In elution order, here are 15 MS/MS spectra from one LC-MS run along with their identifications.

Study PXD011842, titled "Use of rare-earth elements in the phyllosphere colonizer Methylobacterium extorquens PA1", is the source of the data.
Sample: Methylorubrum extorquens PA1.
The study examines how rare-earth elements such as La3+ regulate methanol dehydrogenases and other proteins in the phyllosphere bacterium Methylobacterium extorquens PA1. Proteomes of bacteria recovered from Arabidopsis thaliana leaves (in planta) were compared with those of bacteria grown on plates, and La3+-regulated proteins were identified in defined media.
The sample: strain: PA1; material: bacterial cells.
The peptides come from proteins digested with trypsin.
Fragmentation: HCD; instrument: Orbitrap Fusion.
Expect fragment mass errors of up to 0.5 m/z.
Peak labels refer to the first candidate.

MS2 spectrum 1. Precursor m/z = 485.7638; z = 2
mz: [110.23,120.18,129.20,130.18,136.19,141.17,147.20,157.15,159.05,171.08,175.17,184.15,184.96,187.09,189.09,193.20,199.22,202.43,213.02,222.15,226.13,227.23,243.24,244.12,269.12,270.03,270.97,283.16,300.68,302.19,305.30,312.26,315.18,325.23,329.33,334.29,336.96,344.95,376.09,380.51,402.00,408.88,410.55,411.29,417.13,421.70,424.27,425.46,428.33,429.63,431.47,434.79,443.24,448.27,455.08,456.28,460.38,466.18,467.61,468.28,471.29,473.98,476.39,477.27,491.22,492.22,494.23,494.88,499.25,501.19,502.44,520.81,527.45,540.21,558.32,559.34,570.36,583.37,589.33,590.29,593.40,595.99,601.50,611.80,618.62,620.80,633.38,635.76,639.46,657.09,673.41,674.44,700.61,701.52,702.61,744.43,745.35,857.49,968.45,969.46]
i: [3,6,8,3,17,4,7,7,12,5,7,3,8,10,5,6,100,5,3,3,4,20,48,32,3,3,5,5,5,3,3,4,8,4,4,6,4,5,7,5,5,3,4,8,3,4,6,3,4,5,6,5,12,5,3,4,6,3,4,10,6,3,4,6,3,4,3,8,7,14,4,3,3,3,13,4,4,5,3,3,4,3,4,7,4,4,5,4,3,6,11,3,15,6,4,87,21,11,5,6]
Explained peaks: y1 at 147.20 | y3 at 315.18 | y4 at 443.24 | y5 at 558.32 | y6 at 673.41 | y7 at 744.43 | y8 at 857.49 | b2 at 227.23 | y1-H2O at 129.20 | a2 at 199.22 | y5 M+1 at 559.34 | y6 M+1 at 674.44 | y7 M+1 at 745.35
Peptide: IIADDQAPK (confident)
Formula: C42H71N11O15; Calculated mass: 969.5131 Da; Error: -0.1 ppm; Order not shown by the fragments: A7-P8

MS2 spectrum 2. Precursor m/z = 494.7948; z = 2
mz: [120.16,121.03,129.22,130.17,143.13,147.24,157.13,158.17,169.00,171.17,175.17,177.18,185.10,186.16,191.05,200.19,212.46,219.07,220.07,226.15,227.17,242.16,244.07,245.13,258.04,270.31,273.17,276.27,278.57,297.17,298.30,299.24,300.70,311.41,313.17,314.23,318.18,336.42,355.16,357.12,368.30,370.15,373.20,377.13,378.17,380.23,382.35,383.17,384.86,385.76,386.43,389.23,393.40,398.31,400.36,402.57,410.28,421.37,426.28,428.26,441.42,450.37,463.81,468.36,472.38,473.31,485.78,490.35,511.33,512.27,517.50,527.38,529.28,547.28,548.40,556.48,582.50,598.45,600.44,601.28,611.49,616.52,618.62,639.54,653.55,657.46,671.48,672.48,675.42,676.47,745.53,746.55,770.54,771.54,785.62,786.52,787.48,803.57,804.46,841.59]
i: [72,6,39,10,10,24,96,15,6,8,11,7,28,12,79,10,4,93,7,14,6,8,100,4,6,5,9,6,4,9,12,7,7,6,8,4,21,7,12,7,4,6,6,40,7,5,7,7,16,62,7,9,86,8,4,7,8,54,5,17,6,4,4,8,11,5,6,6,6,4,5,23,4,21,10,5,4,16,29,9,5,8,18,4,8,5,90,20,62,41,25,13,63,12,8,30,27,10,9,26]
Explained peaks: y1 at 147.24 | y2 at 244.07 | y3 at 373.20 | y4 at 472.38 | y5 at 600.44 | y6 at 671.48 | y7 at 770.54 | y7++ at 385.76 | y8 at 841.59 | y8++ at 421.37 | b2 at 219.07 | b3 at 318.18 | b4 at 389.23 | b5 at 517.50 | b6 at 616.52 | b7 at 745.53 | y1-H2O at 129.22 | y2-H2O at 226.15 | y5-H2O at 582.50 | y6-H2O at 653.55 | b6-H2O at 598.45 | a2 at 191.05 | y5 M+1 at 601.28 | y6 M+1 at 672.48 | b7 M+1 at 746.55 | y7 M+1 at 771.54
Peptide: FAVAKVEPK (confident)
Formula: C47H77N11O12; Calculated mass: 987.5753 Da; Error: -0.3 ppm; Order not shown by the fragments: none

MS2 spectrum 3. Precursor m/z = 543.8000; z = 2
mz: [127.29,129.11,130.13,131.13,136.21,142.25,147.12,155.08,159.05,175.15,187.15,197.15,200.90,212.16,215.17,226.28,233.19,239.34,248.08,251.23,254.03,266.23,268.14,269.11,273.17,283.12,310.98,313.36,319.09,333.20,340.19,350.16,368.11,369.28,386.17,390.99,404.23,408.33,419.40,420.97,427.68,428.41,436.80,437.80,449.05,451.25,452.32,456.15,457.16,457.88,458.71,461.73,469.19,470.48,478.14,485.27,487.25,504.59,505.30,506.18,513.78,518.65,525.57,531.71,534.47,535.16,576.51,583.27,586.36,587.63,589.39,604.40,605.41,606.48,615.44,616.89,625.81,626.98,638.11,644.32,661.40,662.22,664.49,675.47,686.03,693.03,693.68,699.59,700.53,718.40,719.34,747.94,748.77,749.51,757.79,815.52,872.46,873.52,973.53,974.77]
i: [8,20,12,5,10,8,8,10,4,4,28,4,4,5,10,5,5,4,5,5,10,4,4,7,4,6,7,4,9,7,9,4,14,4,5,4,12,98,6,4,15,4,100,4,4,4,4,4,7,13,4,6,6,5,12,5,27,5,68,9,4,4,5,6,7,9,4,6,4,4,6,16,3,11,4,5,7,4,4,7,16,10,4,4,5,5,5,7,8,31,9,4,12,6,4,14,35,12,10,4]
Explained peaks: y1 at 175.15 | y3 at 333.20 | y4 at 404.23 | y5 at 505.30 | y6 at 604.40 | y7 at 661.40 | y8 at 718.40 | y9 at 815.52 | y10 at 872.46 | y10++ at 436.80 | y11 at 973.53 | b2 at 215.17 | b4 at 369.28 | y6-H2O at 586.36 | y7-NH3 at 644.32 | b2-H2O at 197.15 | a2 at 187.15 | y9++ or b5-H2O at 408.33 | y5-H2O or y11++ at 487.25 | parent-H2O++ at 535.16 | y5 M+1 at 506.18 | y6 M+1 at 605.41 | y8 M+1 at 719.34 | y10 M+1 at 873.52
Peptide: ITGPGGVTASAR (confident)
Formula: C45H79N15O16; Calculated mass: 1085.5829 Da; Error: +2.3 ppm; Order not shown by the fragments: S10-A11

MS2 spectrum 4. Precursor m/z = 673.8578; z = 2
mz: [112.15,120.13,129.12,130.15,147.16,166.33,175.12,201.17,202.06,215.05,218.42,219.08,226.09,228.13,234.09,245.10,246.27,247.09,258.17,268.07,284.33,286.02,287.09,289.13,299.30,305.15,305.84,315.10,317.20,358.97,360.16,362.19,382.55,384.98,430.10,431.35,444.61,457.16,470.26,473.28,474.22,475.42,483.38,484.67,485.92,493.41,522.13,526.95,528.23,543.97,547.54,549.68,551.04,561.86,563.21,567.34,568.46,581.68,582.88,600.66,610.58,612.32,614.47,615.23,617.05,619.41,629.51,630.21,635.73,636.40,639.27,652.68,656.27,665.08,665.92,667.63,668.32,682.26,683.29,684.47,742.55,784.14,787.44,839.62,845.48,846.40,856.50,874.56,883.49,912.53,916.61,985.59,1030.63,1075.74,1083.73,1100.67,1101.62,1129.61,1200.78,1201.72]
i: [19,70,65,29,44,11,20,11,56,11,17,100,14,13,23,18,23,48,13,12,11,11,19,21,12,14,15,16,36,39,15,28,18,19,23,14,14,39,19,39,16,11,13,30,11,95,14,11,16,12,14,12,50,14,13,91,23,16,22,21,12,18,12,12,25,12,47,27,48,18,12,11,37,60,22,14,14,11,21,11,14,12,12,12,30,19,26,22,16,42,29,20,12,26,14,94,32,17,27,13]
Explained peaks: y1 at 147.16 | y3 at 305.15 | y5 at 473.28 | y6 at 629.51 | y7 at 742.55 | y9 at 985.59 | y9++ at 493.41 | y10 at 1100.67 | y10++ at 551.04 | b2 at 247.09 | b3 at 362.19 | b7 at 874.56 | b10 at 1129.61 | y1-H2O at 129.12 | y2-NH3 at 201.17 | a2 at 219.08 | y8 or b7-H2O at 856.50 | parent-H2O++ at 665.08 | y5 M+1 at 474.22 | y10 M+1 at 1101.62
Peptide: FVDENIRPASAK (confident)
Formula: C59H95N17O19; Calculated mass: 1345.6990 Da; Error: +1.5 ppm; Order not shown by the fragments: F1-V2, E4-N5, P8-A9

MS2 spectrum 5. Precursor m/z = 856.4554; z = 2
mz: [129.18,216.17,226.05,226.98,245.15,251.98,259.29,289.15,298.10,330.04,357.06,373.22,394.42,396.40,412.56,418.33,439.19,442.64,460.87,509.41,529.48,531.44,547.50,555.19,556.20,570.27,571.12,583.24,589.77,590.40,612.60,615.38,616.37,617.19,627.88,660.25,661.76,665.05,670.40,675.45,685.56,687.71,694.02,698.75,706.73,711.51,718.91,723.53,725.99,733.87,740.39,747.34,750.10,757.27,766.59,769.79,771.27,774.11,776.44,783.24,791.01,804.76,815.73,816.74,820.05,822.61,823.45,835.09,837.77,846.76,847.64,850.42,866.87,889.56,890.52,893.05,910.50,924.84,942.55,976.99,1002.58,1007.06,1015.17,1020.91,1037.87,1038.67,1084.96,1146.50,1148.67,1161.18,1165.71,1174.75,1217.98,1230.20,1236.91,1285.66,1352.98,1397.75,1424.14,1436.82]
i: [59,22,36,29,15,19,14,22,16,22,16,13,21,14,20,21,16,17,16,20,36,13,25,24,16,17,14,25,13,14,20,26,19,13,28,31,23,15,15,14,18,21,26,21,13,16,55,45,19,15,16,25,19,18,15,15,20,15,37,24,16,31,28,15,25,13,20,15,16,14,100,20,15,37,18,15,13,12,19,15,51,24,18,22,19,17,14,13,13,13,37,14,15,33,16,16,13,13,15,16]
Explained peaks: y3 at 289.15 | y4 at 418.33 | y6 at 675.45 | y7 at 776.44 | y8 at 889.56 | y9 at 1002.58 | y10 at 1165.71 | y13 at 1436.82 | y13++ at 718.91 | y14++ at 783.24 | b7 at 823.45 | b2-NH3 at 259.29 | b5 or y5 at 547.50 | b10-NH3 or y10-NH3 at 1148.67 | parent-H2O++ at 847.64 | y8 M+1 at 890.52
Peptide: FKAEAYILTKEEGGR (confident)
Formula: C77H122N20O24; Calculated mass: 1710.8941 Da; Error: +1.3 ppm; Order not shown by the fragments: A3-A5, K10-E11, G13-R15

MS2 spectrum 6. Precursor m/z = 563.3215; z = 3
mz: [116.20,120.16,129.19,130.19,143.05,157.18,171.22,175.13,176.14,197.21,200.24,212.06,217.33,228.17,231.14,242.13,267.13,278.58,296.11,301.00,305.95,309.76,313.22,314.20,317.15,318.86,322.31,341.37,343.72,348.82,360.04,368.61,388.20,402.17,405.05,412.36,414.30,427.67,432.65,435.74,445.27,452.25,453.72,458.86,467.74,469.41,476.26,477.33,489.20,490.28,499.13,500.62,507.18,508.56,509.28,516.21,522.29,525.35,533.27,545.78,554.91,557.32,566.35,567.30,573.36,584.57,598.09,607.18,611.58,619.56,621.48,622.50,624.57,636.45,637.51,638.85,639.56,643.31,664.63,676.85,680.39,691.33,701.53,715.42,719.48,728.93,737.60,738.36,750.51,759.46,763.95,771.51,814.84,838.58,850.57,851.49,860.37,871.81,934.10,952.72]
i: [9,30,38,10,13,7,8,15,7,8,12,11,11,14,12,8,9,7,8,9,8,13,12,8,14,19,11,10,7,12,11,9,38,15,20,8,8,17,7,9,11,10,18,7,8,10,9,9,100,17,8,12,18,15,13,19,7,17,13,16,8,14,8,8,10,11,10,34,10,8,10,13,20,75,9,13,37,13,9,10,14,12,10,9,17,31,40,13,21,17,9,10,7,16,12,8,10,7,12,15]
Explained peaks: y1 at 175.13 | y3 at 317.15 | y4 at 388.20 | y5 at 489.20 | y6 at 636.45 | y7 at 737.60 | y8 at 838.58 | y9 at 952.72 | y10++ at 525.35 | y14++ at 759.46 | b2 at 171.22 | b4 at 412.36 | b6 at 639.56 | b8 at 850.57 | y1-H2O at 157.18 | y7-H2O or b7-NH3 at 719.48 | immonium F at 120.16 | y5 M+1 at 490.28 | y6 M+1 at 637.51 | b8 M+1 at 851.49
Peptide: GLKLNLPNTTFTAAAR (confident)
Formula: C75H126N22O22; Calculated mass: 1686.9417 Da; Error: +0.6 ppm; Order not shown by the fragments: G1-L2, K3-L4, N5-L6

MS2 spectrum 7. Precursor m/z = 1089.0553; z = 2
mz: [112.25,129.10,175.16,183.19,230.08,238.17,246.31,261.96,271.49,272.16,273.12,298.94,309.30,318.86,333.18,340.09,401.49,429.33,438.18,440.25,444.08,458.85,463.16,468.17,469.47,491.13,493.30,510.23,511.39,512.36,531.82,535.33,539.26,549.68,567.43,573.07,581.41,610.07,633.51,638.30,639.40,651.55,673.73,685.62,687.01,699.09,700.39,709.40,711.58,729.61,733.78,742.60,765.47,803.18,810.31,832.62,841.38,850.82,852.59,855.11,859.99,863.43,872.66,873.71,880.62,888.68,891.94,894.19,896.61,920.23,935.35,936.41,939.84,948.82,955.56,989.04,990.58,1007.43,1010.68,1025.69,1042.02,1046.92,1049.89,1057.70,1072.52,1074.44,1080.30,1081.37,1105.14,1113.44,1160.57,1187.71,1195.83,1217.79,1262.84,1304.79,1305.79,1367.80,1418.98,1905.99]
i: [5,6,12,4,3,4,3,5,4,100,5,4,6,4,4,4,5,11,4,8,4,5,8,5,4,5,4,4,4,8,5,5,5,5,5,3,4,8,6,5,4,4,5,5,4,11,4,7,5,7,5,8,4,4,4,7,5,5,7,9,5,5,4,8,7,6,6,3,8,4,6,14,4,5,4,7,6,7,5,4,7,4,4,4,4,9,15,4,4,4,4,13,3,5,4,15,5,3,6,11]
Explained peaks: y1 at 175.16 | y2 at 272.16 | y6 at 685.62 | y7 at 832.62 | y9 at 990.58 | y11 at 1160.57 | y12 at 1217.79 | y13 at 1304.79 | b8 at 873.71 | b12 at 1187.71 | b19 at 1905.99 | b5-H2O at 511.39 | b5-NH3 at 512.36 | b7-H2O at 742.60 | parent-H2O++ at 1080.30 | y13 M+1 at 1305.79
Peptide: KEVATC(+57.02)AISGAVGTFANIDPR (probable)
Formula: C93H153N27O31S; Calculated mass: 2176.0947 Da; Error: +0.6 ppm; Order not shown by the fragments: K1-I8, A11-V12, G13-T14, A16-D19

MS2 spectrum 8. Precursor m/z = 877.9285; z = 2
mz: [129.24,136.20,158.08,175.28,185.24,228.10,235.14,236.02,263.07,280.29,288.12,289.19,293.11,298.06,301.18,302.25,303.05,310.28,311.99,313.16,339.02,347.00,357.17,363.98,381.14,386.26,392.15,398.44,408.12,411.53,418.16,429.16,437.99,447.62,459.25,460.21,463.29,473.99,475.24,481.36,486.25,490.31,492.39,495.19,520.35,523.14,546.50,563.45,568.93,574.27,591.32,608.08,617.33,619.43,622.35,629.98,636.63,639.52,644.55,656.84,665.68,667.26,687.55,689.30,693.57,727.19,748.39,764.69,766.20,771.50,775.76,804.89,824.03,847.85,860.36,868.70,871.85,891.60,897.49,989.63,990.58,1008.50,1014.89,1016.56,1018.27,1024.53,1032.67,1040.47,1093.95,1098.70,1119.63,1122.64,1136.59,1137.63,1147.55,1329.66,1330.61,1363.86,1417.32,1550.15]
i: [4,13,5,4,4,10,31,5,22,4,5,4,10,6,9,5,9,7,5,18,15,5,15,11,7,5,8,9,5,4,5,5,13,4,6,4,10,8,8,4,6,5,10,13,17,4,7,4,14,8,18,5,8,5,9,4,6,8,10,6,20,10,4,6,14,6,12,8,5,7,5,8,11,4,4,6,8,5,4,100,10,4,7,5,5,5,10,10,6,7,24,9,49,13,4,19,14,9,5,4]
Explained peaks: y1 at 175.28 | y3 at 303.05 | y4 at 418.16 | y6 at 546.50 | y7 at 693.57 | y10 at 989.63 | y10++ at 495.19 | y11 at 1136.59 | y11++ at 568.93 | y14 at 1363.86 | b2 at 263.07 | b3 at 392.15 | b4 at 463.29 | b5 at 520.35 | b6 at 619.43 | y1-NH3 at 158.08 | y9-H2O++ at 437.99 | y11-NH3 at 1119.63 | b7-H2O at 748.39 | a2 at 235.14 | a5 at 492.39 | a6 at 591.32 | immonium Y at 136.20 | y10 M+1 at 990.58 | y11 M+1 at 1137.63
Peptide: VYEAGVFPAQFGADAGR (confident)
Formula: C80H115N21O24; Calculated mass: 1753.8424 Da; Error: +0.0 ppm; Order not shown by the fragments: V1-Y2, P8-Q10, G12-A13, A15-G16

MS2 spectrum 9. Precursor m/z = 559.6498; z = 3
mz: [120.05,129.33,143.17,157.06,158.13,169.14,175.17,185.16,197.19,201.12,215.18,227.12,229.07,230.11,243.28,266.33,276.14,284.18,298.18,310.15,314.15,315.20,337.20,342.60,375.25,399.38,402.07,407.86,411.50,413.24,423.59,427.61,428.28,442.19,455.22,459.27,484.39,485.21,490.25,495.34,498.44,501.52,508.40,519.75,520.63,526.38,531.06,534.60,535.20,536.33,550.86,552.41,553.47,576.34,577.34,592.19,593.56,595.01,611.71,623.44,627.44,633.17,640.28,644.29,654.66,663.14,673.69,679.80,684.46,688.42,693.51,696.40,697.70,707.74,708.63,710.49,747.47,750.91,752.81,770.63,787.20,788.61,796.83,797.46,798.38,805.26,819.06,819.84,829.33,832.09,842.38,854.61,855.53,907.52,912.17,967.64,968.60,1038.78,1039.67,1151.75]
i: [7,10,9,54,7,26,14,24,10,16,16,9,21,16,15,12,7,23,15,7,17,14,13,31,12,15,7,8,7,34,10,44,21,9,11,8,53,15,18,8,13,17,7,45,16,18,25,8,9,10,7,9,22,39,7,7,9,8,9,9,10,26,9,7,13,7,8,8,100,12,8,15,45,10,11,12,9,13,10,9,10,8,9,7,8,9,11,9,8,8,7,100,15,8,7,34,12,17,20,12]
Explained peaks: y1 at 175.17 | y2 at 276.14 | y3 at 375.25 | y4 at 490.25 | y5 at 627.44 | y6 at 684.46 | y7 at 797.46 | y7++ at 399.38 | y8 at 854.61 | y8++ at 427.61 | y9 at 967.64 | y9++ at 484.39 | y10 at 1038.78 | y10++ at 519.75 | y11 at 1151.75 | y11++ at 576.34 | y12++ at 633.17 | y13++ at 697.70 | b2 at 185.16 | b3 at 284.18 | b4 at 413.24 | b5 at 526.38 | b7 at 710.49 | b5-H2O at 508.40 | a2 or y1-H2O at 157.06 | y8 M+1 at 855.53 | y9 M+1 at 968.60
Peptide: SPVELLAIGIGHDVTR (confident)
Formula: C74H125N21O23; Calculated mass: 1675.9257 Da; Error: +1.1 ppm; Order not shown by the fragments: S1-P2

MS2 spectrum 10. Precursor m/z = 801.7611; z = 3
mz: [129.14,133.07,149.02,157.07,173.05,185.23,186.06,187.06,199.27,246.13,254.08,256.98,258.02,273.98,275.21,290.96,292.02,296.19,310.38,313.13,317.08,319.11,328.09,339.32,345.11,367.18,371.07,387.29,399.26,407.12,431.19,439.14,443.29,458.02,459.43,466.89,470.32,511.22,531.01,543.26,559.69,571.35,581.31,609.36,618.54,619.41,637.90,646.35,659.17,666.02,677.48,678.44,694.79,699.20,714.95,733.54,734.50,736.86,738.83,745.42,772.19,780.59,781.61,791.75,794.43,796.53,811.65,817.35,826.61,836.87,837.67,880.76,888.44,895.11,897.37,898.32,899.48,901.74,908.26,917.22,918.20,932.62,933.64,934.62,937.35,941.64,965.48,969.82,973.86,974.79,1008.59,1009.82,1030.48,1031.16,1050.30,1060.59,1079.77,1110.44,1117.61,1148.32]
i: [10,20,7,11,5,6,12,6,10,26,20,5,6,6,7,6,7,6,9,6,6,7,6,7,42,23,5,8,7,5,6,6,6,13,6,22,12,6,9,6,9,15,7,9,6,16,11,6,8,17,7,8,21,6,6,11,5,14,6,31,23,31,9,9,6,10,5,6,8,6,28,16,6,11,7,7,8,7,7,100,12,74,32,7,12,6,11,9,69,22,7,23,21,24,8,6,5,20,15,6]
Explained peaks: y6 at 677.48 | y9 at 932.62 | y9++ at 466.89 | y10 at 1060.59 | y10++ at 531.01 | y11 at 1117.61 | y11++ at 559.69 | y13++ at 666.02 | y14++ at 694.79 | y16++ at 780.59 | y18++ at 917.22 | y19++ at 973.86 | y20++ at 1030.48 | y21++ at 1110.44 | b2 at 185.23 | b3 at 345.11 | b5 at 571.35 | a3 at 317.08 | a2 or y1-H2O at 157.07 | y9 M+1 at 933.64
Peptide: ALC(+57.02)ILC(+57.02)LATGNVGKPGTGANIFR (confident)
Formula: C104H175N31O30S2; Calculated mass: 2402.2563 Da; Error: +2.2 ppm; Order not shown by the fragments: A1-L2, C6-L7, A8-T9, N11-V12, P15-T17, G18-R23

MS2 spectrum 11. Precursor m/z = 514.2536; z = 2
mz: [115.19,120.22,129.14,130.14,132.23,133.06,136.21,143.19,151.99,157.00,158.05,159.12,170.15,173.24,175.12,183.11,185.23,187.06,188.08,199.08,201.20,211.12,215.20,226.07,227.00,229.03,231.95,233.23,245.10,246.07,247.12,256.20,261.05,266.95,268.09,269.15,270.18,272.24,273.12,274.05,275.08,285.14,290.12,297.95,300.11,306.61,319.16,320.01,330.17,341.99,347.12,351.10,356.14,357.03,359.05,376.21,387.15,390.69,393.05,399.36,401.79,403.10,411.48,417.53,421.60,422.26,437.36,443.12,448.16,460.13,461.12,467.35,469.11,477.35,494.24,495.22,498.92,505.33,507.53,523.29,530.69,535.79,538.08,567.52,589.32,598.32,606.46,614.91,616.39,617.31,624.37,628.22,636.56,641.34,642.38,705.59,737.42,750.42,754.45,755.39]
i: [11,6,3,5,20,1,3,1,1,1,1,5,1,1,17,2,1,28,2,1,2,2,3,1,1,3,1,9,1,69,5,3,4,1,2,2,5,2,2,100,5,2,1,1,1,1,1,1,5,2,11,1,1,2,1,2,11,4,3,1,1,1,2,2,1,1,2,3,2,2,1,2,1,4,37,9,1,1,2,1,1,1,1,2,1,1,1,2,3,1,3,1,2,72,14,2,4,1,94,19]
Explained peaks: y1 at 175.12 | y3 at 347.12 | y4 at 494.24 | y5 at 641.34 | y6 at 754.45 | b2 at 274.05 | b3 at 387.15 | y3-NH3 at 330.17 | y5-NH3 at 624.37 | y6-NH3 at 737.42 | b2-H2O at 256.20 | a2 at 246.07 | immonium F at 120.22 | immonium W at 159.12 | y4 M+1 at 495.22 | y5 M+1 at 642.38 | y6 M+1 at 755.39
Peptide: SWLFFGDR (confident)
Formula: C50H66N12O12; Calculated mass: 1026.4923 Da; Error: +0.3 ppm; Order not shown by the fragments: S1-W2, G6-D7

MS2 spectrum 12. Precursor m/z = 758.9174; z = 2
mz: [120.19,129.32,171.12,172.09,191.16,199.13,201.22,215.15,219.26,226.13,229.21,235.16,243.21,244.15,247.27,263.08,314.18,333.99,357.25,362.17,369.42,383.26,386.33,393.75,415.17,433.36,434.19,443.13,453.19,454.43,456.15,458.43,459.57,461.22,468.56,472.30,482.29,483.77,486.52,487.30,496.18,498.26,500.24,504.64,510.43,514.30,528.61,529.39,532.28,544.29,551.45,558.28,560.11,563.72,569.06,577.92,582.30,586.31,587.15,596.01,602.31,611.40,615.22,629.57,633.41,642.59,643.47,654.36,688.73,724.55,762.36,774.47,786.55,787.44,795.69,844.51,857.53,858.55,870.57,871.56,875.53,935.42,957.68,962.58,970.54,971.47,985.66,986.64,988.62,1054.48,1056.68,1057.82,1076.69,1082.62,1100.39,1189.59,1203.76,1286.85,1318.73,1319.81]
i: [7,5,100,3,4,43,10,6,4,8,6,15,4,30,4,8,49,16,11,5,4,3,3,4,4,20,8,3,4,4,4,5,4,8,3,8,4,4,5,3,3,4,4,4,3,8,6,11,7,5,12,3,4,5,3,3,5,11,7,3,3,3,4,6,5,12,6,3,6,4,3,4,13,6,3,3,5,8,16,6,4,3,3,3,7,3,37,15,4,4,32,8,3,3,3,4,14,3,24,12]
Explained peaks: y2 at 244.15 | y3 at 357.25 | y4 at 458.43 | y5 at 529.39 | y6 at 642.59 | y8 at 870.57 | y9 at 985.66 | y10 at 1056.68 | y11 at 1203.76 | y12 at 1318.73 | b2 at 199.13 | b3 at 314.18 | b4 at 461.22 | b5 at 532.28 | b8 at 875.53 | b9 at 988.62 | b4-H2O at 443.13 | b5-H2O at 514.30 | b8-H2O at 857.53 | b9-H2O at 970.54 | a2 at 171.12 | a4 at 433.36 | immonium F at 120.19 | y6 M+1 at 643.47 | y8 M+1 at 871.56 | b9-H2O M+1 at 971.47 | y9 M+1 at 986.64 | y10 M+1 at 1057.82 | y12 M+1 at 1319.81
Peptide: VVDFADLDLATLPK (confident)
Formula: C70H113N15O22; Calculated mass: 1515.8185 Da; Error: +1.2 ppm; Order not shown by the fragments: L7-D8, P13-K14

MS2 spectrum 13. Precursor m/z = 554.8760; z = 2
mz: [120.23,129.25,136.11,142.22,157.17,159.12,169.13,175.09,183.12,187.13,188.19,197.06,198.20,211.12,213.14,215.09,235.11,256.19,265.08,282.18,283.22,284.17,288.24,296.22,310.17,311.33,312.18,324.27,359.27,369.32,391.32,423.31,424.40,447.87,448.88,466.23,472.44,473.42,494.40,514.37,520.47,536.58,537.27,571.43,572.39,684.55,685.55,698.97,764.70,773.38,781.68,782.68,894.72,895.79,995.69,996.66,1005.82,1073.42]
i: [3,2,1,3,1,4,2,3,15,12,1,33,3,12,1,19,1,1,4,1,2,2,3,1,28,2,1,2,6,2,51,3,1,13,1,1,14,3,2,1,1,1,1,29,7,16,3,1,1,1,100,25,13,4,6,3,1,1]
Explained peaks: y1 at 175.09 | y2 at 288.24 | y3 at 359.27 | y4 at 472.44 | y5 at 571.43 | y6 at 684.55 | y7 at 781.68 | y7++ at 391.32 | y8 at 894.72 | y8++ at 447.87 | y9 at 995.69 | b2 at 215.09 | b2-H2O at 197.06 | b3-H2O at 310.17 | a2 at 187.13 | y4 M+1 at 473.42 | y5 M+1 at 572.39 | y6 M+1 at 685.55 | y7 M+1 at 782.68 | y8 M+1 at 895.79 | y9 M+1 at 996.66
Peptide: ITLPIVLALR (confident)
Formula: C53H97N13O12; Calculated mass: 1107.7380 Da; Error: -0.5 ppm; Order not shown by the fragments: none

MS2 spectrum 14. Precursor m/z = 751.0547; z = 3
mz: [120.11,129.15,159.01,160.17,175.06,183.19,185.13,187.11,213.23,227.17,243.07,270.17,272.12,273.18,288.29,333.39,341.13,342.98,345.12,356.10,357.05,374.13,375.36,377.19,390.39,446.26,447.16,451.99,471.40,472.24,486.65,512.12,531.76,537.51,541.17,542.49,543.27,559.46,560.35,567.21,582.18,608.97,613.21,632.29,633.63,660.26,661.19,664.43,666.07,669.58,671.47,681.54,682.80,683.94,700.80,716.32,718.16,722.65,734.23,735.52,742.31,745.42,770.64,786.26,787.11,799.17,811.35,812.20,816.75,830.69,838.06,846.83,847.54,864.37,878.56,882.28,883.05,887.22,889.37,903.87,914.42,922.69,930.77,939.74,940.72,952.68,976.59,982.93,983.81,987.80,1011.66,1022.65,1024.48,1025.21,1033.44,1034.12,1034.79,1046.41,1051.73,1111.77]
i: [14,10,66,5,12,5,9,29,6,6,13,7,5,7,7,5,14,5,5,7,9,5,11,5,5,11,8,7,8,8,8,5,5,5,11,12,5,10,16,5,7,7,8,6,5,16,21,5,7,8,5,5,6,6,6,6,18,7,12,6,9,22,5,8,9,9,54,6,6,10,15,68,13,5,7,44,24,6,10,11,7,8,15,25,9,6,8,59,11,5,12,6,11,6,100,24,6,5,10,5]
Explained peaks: y1 at 175.06 | y4 at 446.26 | y5 at 559.46 | y12++ at 718.16 | y13++ at 811.35 | y15++ at 882.28 | y18++ at 1033.44 | b2 at 187.11 | b6 at 560.35 | b5-NH3 at 472.24 | b7-H2O at 613.21 | b9-H2O at 914.42 | y3 or b4 at 375.36 | y13+++ or y5-H2O at 541.17 | y6 or y11++ at 660.26 | b15++ or y14++ at 846.83 | y17++ or b18++ at 982.93 | parent-H2O+++ at 745.42 | immonium F at 120.11 | immonium W at 159.01
Peptide: SVTSNAAWDRLFNETIASLR (confident)
Formula: C98H155N29O32; Calculated mass: 2250.1393 Da; Error: +1.3 ppm; Order not shown by the fragments: S1-V2, T3-N5, D9-T15, A17-L19

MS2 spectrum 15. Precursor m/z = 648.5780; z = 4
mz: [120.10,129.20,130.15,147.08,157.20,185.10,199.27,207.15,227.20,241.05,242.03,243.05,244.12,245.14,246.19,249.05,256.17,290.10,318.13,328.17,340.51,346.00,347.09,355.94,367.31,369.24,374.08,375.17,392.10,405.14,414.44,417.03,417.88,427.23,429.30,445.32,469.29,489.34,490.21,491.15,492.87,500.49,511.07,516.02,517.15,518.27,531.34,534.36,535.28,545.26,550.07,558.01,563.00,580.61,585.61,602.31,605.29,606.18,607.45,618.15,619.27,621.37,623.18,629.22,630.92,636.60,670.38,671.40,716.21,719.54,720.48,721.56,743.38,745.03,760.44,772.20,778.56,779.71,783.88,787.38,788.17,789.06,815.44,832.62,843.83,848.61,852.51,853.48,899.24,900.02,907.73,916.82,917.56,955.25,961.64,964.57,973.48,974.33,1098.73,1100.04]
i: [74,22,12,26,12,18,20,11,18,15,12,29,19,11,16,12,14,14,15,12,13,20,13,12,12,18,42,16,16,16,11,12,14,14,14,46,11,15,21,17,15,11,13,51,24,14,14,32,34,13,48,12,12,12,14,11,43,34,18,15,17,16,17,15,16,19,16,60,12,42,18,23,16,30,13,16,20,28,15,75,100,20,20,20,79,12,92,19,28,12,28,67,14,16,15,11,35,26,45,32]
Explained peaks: y1 at 147.08 | y2 at 246.19 | y5 at 489.34 | y7 at 719.54 | y8 at 832.62 | y9 at 961.64 | y10 at 1098.73 | y10++ at 550.07 | y12++ at 670.38 | y14++ at 787.38 | y16++ at 916.82 | y17++ at 973.48 | b5 at 534.36 | b7 at 760.44 | y1-H2O at 129.20 | b2-H2O at 227.20 | b4-H2O or b8++ at 445.32 | immonium F at 120.10 | y7 M+1 at 720.48
Peptide: EDFAALLEESFLQHEITEGSVVK (confident)
Formula: C116H179N27O40; Calculated mass: 2590.2803 Da; Error: +1.0 ppm; Order not shown by the fragments: E1-A5, S10-F11, L12-Q13, T17-E18, G19-V21